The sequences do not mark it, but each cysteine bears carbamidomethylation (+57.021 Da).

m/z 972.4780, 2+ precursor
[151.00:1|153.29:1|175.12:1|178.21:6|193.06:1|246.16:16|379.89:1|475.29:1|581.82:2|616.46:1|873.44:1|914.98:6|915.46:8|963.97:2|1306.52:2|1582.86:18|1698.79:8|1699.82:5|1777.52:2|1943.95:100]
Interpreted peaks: 175.12 [y1] | 246.16 [y2] | 915.46 [y8] | 1582.86 [y14] | 914.98 [y16 2+] | 1698.79 [b15] | 963.97 [precursor-NH3 2+] | 1943.95 [precursor]
First choice: DMDGLEIRVPETINDAR
Chance of being right: 90%
PTMs: none
Formula: C80H134N24O30S
Precursor error: -0.2 ppm
Share of listed intensity explained: 87%
Bond coverage: 5 of 16
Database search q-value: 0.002
From protein: Adrenodoxin-like (LOC113492249, A0A7E5VAX6)
Organism: Trichoplusia ni
Order not shown by the fragments: M2-D3, G4-V9, P10-D15

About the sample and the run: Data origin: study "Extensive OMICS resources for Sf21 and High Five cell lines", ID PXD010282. Species in the dataset: Spodoptera frugiperda and Trichoplusia ni. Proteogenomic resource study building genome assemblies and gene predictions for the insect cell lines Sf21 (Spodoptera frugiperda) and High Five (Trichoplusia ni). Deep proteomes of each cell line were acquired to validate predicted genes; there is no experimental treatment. Recorded for this sample: strain: High Five; material: cells; extract: tryptic peptides, high pH reversed-phase prefractionated; method: MaxQuant Andromeda peak list, HCD FTMS. The digestion used trypsin. Fragment m/z values are singly charged equivalents where a charge could be assigned, and as recorded otherwise.